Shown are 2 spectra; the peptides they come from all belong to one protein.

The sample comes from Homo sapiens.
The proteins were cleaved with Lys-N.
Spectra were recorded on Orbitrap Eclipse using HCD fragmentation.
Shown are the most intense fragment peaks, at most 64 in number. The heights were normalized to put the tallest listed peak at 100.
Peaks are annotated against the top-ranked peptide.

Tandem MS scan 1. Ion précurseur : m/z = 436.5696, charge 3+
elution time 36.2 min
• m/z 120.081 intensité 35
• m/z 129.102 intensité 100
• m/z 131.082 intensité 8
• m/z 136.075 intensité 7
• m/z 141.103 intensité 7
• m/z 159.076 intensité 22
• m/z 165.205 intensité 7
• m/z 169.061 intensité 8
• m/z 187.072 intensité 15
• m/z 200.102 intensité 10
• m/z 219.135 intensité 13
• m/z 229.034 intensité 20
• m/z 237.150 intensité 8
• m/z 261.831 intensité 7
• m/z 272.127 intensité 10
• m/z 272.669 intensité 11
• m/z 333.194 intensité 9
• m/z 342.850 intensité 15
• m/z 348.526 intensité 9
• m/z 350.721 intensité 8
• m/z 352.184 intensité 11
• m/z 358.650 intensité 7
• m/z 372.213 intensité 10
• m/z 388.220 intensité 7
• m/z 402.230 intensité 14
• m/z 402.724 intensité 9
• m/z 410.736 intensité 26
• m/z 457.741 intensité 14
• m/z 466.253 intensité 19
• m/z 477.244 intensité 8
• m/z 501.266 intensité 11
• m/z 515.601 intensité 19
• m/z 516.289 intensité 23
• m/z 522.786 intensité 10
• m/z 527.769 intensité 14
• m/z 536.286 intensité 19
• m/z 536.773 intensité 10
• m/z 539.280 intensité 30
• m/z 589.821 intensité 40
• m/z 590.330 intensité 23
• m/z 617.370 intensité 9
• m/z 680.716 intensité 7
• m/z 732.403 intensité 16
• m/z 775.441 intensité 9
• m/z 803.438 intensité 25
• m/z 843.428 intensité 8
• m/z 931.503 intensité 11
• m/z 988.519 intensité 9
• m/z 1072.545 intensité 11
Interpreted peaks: 219.135 -> y(2); 333.194 -> b(3); 617.370 -> b(6); 732.403 -> b(7); 803.438 -> b(8); 402.230 -> b(8) 2+; 931.503 -> b(9); 466.253 -> b(9) 2+; 988.519 -> b(10); 457.741 -> b(9)-NH3 2+; 1072.545 -> b(11)-NH3; 536.286 -> b(11)-H2O 2+; 536.773 -> b(11)-NH3 2+; 775.441 -> a(8); 120.081 -> imm. F
Interpretation: KGFKGVDAQGTLS
ID confidence: 99%

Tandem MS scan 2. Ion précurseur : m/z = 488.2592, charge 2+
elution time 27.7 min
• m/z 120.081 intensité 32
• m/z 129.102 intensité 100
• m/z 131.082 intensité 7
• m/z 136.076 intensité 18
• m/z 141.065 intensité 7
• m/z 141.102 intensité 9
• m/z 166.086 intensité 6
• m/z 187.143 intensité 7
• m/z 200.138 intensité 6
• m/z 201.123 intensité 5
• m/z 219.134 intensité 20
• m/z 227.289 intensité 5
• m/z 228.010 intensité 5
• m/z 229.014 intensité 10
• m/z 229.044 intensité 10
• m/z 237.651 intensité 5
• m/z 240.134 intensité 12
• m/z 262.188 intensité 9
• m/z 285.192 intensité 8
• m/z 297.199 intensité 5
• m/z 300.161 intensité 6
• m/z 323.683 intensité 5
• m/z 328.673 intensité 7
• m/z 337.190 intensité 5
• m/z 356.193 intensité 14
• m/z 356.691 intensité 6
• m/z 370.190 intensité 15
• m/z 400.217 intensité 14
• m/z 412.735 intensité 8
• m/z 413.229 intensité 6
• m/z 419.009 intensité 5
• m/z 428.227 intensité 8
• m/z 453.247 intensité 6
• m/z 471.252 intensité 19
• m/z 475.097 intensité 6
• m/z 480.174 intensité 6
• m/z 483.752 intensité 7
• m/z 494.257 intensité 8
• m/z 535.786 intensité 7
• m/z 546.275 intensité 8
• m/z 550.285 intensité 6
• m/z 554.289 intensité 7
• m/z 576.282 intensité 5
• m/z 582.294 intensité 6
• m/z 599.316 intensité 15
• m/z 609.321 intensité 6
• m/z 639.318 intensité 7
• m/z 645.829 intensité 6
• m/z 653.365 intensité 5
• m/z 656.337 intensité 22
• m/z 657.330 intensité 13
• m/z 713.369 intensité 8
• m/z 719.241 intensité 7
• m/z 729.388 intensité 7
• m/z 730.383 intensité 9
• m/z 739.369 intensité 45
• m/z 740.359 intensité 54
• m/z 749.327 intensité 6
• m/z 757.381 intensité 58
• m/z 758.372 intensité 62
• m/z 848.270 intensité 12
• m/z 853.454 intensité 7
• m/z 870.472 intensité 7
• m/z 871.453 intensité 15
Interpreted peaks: 219.134 -> y(2); 285.192 -> b(3); 400.217 -> b(4); 471.252 -> b(5); 599.316 -> b(6); 300.161 -> b(6) 2+; 656.337 -> b(7); 328.673 -> b(7) 2+; 757.381 -> b(8); 870.472 -> b(9); 201.123 -> y(2)-H2O; 453.247 -> b(5)-H2O; 582.294 -> b(6)-NH3; 639.318 -> b(7)-NH3; 739.369 -> b(8)-H2O; 740.359 -> b(8)-NH3; 370.190 -> b(8)-H2O 2+; 853.454 -> b(9)-NH3; 729.388 -> a(8)
Interpretation: KGVDAQGTLS
ID confidence: 99%

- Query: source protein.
  Myelin basic protein (MBP, P02686).

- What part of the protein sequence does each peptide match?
  KGFKGVDAQGTLS (273-285), KGVDAQGTLS (276-285).

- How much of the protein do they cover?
  4%, that is 13 of 304 residues.